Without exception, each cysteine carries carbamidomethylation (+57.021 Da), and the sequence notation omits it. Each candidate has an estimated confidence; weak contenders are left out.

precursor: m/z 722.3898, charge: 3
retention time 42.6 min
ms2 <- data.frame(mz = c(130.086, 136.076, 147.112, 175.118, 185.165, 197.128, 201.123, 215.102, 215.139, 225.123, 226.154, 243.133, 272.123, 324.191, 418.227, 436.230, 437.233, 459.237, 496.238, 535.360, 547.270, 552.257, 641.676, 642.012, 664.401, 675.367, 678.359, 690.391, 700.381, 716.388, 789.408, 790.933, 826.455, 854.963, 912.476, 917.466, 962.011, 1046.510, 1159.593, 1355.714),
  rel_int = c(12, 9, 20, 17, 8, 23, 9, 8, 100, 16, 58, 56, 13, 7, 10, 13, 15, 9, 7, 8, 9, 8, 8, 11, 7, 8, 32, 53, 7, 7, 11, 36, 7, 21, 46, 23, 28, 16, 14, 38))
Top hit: ELVDGAPKPVLEGANKEAAEK
Estimated confidence: very high, 99%
Other candidates: none
Modifications: none
Formula: C94H157N25O33
Calculated mass: 2164.1376 Da
Precursor mass error: +4.6 ppm
What each peak is: y1+ at 147.112; y4+ at 418.227; y5+ at 547.270; y6+ at 675.367; y7+ at 789.408; y9+ at 917.466; y9++ at 459.237; y10+ at 1046.510; y11+ at 1159.593; y13+ at 1355.714; y13++ at 678.359; y15++ at 790.933; y16++ at 826.455; y17++ at 854.963; y18++ at 912.476; y19++ at 962.011; y19+++ at 641.676; b2+ at 243.133; y1-NH3+ at 130.086; b2-H2O+ at 225.123; b3-H2O+ at 324.191; b5-H2O+ at 496.238; a2+ at 215.139; PV internal at 197.128; VD internal at 215.102; PK internal at 226.154; VDG internal at 272.123; PKPVL internal at 535.360; PKPVLE internal at 664.401; y19+++ isotope at 642.012

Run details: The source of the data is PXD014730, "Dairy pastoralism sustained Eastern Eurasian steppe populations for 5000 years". Digestion enzyme: trypsin. The measurements were made on Q Exactive.